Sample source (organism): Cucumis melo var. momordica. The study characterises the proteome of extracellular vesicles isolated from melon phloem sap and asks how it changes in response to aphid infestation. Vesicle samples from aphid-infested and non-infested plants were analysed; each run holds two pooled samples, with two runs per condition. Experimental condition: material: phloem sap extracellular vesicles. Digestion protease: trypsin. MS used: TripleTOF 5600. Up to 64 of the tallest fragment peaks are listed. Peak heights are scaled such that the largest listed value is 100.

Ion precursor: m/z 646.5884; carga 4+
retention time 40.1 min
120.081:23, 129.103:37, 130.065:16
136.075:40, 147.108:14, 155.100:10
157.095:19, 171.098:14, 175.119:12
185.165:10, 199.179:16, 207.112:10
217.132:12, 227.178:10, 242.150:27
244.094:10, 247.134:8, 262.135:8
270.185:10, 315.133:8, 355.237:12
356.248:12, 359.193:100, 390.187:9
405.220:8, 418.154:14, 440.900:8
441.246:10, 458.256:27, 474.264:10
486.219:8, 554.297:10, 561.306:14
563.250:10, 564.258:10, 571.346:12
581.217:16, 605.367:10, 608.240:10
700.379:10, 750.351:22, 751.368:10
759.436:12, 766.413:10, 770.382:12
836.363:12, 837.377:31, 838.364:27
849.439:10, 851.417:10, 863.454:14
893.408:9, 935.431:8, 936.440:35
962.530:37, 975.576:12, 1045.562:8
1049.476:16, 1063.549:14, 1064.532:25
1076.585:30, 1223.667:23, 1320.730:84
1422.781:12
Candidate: GVLQYSSDQALTPFTKFEIVPDK
Chance of being right: 0.99
Mods: none
Theoretical neutral mass: 2582.3268 Da
Precursor mass error: -0.9 ppm
Explained intensity: 46%
Backbone bonds with an ion: 12 of 22
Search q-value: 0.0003
Organism: Cucumis melo
Matched peaks: 262.135 = y2; 359.193 = y3; 458.256 = y4; 571.346 = y5; 700.379 = y6; 1076.585 = y9; 1223.667 = y10; 1320.730 = y11; 157.095 = b2; 270.185 = b3; 561.306 = b5; 1049.476 = b10; 1063.549 = b19^2; 129.103 = a2; 242.150 = internal LQ; 244.094 = internal DQ; 418.154 = internal SSDQ; 120.081 = F immonium; 136.075 = Y immonium